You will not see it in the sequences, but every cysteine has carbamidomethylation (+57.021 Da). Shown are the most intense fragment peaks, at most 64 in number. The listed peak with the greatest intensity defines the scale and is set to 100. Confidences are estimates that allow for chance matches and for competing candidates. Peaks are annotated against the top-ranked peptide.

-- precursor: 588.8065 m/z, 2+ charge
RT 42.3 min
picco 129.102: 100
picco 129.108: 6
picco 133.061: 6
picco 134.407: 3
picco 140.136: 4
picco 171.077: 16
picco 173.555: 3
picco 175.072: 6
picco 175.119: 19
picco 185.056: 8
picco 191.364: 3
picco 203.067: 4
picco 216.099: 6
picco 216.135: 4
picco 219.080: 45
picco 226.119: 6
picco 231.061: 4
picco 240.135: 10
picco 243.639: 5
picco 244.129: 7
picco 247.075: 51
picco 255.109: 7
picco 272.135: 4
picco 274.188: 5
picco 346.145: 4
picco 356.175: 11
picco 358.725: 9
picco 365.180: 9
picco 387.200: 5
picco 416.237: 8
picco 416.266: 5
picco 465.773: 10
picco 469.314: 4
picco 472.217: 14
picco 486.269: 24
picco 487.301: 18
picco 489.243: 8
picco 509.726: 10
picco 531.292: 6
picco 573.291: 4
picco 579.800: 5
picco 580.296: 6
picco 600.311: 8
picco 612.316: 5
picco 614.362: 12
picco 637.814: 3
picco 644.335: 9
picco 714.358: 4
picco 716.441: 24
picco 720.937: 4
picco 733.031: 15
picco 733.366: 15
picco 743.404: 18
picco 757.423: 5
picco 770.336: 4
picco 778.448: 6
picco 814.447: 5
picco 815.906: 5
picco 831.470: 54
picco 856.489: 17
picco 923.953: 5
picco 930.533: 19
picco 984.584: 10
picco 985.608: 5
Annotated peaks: 175.12 is y1 | 416.27 is y4 | 487.30 is y5 | 716.44 is y7 | 358.73 is y7^2 | 831.47 is y8 | 416.24 is y8^2 | 930.53 is y9 | 465.77 is y9^2 | 531.29 is y10^2 | 247.08 is b2 | 346.15 is b3 | 814.45 is y8-NH3 | 219.08 is a2 | 579.80 is prec-H2O^2 | 580.30 is prec-NH3^2
Top candidate: DMVDKTAGLAR
Est. probability: 99%
Mods: none; Elemental formula: C48H85N15O17S; Precursor mass error: +1.3 ppm; Bonds covered: 7 of 10; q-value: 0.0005; Taxon: Trichoplusia ni; Residues whose order the peaks leave open: K5-T6, G8-A10

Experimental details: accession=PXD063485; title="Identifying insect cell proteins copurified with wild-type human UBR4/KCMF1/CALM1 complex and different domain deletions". The sample was taken from Trichoplusia ni. Sample conditions: strain: High Five cells; material: purified recombinant human UBR4/KCMF1/CALM1 complex with copurified insect proteins; extract: HisTrap affinity and size-exclusion purification. Digested with Asp-N. Acquisition details: instrument Orbitrap Exploris 480, fragmentation HCD.